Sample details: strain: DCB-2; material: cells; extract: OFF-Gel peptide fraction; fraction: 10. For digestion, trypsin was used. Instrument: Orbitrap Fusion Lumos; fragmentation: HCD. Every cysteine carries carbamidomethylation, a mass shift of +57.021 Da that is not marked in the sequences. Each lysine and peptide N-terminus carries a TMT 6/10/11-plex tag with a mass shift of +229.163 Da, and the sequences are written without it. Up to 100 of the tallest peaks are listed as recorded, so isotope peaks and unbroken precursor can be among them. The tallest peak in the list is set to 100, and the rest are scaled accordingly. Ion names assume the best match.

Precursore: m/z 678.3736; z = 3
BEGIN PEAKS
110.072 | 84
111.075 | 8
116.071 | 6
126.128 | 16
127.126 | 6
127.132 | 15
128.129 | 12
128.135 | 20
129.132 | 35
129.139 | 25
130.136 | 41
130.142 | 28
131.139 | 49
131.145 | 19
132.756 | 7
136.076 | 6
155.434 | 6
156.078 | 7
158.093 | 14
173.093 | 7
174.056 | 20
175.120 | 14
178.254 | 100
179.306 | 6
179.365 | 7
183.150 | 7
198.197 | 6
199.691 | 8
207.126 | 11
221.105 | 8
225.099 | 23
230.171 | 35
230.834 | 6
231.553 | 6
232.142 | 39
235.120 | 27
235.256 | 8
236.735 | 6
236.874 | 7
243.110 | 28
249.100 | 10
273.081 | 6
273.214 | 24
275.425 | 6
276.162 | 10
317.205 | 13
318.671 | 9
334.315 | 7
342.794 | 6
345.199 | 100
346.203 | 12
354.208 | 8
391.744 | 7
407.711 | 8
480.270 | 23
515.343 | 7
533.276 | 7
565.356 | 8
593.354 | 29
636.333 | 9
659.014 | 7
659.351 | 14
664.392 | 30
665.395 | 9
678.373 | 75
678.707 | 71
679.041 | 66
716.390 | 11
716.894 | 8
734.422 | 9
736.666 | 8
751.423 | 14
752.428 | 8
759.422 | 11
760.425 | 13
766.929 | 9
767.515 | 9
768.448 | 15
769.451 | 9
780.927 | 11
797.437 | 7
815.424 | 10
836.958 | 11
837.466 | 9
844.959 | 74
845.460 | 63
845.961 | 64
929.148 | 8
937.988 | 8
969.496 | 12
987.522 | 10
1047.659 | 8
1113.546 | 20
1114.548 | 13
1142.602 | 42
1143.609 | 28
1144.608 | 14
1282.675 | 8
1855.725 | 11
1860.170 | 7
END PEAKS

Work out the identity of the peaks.
110.072 → imm H
111.075 → imm H isotope
126.128 → reporter
127.126 → reporter
127.132 → reporter
128.129 → reporter
128.135 → reporter
129.132 → reporter
129.139 → reporter
130.136 → reporter
130.142 → reporter
131.139 → reporter
131.145 → reporter
158.093 → y1-NH3
175.120 → y1
230.171 → cleaved tag
232.142 → y2
317.205 → a1
318.671 → b4 2+
345.199 → b1
346.203 → b1 isotope
636.333 → b4
659.351 → y6
678.373 → parent 3+
678.707 → parent 3+ isotope
679.041 → parent 3+ 2nd isotope
716.390 → b11 2+
716.894 → b11 2+ isotope
844.959 → y15 2+
845.460 → y15 2+ isotope
845.961 → y15 2+ 2nd isotope
1142.602 → y10
1143.609 → y10 isotope
1144.608 → y10 2nd isotope

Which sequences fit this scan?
{"DPHGVRPLCIGQLEGR": "99%"}

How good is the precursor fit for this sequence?
Theoretical m/z 678.3686; mass error +7.4 ppm.

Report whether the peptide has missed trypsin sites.
No.